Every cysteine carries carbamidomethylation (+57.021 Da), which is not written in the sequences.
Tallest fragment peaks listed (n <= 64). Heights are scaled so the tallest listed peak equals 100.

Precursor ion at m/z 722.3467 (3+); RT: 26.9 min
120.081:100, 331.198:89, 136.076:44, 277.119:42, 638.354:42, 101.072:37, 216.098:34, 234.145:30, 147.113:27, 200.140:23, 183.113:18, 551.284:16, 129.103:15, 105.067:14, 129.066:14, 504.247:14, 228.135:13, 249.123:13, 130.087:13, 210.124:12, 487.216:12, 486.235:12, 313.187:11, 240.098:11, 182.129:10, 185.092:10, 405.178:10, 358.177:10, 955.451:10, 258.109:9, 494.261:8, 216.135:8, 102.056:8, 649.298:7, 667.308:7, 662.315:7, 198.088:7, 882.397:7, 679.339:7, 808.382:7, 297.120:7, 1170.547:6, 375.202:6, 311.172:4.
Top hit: QVFEYSQISQFEQGYPSK
Estimated confidence: 99%
Modifications: none
Elemental formula: C99H141N23O32
Calculated mass: 2164.0113 Da
Explained intensity: 87%
Order not fixed by the main ion series: Q1-V2, S6-Q7, S9-Q10
Fragment assignments: 101.072 -> a1; 102.056 -> imm. E; 120.081 -> imm. F; 129.103 -> y1-H2O; 130.087 -> y1-NH3; 136.076 -> imm. Y; 147.113 -> y1; 185.092 -> int(PS); 198.088 -> int(SQ-H2O); 200.140 -> a2; 210.124 -> b2-H2O; 216.098 -> int(SQ); 216.135 -> y2-H2O; 228.135 -> b2; 234.145 -> y2; 240.098 -> int(EQ-H2O); 249.123 -> int(FE-CO); 258.109 -> int(EQ); 277.119 -> int(FE); 313.187 -> y3-H2O; 331.198 -> y3; 358.177 -> b3-NH3; 375.202 -> b3; 405.178 -> int(QFE); 486.235 -> b4-H2O; 487.216 -> b4-NH3; 494.261 -> y4; 504.247 -> b4; 551.284 -> y5; 649.298 -> b5-H2O; 662.315 -> y6-NH3; 667.308 -> b5; 679.339 -> y6; 808.382 -> y7; 882.397 -> b7; 955.451 -> y8; 1170.547 -> y10

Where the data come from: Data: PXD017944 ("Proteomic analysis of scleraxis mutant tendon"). Sample organism: Mus musculus. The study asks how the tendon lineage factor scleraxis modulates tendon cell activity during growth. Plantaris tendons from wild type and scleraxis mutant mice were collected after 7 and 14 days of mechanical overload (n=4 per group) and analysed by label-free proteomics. The sample: material: plantaris tendon; genotype: scleraxis mutant; treatment: mechanical overload; time: 14 days overload; extract: 4 M guanidine-HCl soluble fraction. Enzymatic digestion was performed using trypsin. The mass spectrometer used for acquisition was Q Exactive.